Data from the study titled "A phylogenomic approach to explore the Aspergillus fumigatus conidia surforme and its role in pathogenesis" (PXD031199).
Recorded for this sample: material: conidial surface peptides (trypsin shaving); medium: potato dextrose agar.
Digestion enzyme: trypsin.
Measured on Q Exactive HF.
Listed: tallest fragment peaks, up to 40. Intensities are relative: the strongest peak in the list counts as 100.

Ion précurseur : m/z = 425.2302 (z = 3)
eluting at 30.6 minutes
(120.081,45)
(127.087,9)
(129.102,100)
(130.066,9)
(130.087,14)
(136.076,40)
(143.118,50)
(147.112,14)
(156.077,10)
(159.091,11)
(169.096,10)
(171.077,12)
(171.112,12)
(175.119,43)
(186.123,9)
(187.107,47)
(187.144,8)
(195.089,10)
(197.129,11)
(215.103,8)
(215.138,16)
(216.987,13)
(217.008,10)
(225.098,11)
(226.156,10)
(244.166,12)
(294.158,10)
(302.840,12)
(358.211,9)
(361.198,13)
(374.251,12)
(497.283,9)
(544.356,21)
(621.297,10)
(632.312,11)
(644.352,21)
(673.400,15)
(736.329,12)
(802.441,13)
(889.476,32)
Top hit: AVDVSEEAVKAR
Conf.: 99%
Modified residues: none | Elemental formula: C53H92N16O20 | Monoisotopic mass: 1272.6674 Da | Mass error: +1.1 ppm | Share of listed intensity explained: 27% | Neutral mass: 1272.669 Da | Residues the ladder does not order: A1-V2, D3-V4, A8-V9, K10-A11
Explained peaks: 143.118 [a2], 171.112 [b2], 175.119 [y1], 374.251 [y3], 544.356 [y5], 673.400 [y6], 802.441 [y7], 889.476 [y8]